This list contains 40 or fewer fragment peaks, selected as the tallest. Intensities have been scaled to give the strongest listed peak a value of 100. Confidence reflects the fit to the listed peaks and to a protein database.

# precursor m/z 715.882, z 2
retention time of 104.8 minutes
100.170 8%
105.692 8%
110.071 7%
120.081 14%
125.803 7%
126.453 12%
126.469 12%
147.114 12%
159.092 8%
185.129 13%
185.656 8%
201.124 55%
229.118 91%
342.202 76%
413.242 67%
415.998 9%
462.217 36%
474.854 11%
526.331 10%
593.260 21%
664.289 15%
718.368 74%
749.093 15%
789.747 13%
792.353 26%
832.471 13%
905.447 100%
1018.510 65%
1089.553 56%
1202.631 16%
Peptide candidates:
1. DLLAILQAMGEEK | 0.99
Modifications: none
Formula: C62H107N15O21S
Calculated monoisotopic mass: 1429.7487 Da
Bonds covered: 9 of 12
Protein match: AB hydrolase-1 domain-containing protein (SMACR_01504, A0A8S8ZG69)
Species: Sordaria macrospora
Precursor neutral mass: 1429.749 Da
Residues whose order the peaks leave open: D1-L2, G10-E12
Peaks accounted for: {"147.114": "y1", "185.129": "int LA", "201.124": "a2", "229.118": "b2", "342.202": "b3", "413.242": "b4", "462.217": "y4", "526.331": "b5", "593.260": "y5", "664.289": "y6", "792.353": "y7", "905.447": "y8", "1018.510": "y9", "1089.553": "y10", "1202.631": "y11"}

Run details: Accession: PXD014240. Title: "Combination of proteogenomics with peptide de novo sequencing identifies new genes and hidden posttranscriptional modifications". Taxon: Sordaria macrospora. Sample details: strain: R19027 (wild type); genotype: wild type; genome: PRJNA391581; material: mycelium; time: 7 days; medium: BMM liquid medium; method: trypsin digestion, pH 8. Proteolysis was carried out with trypsin.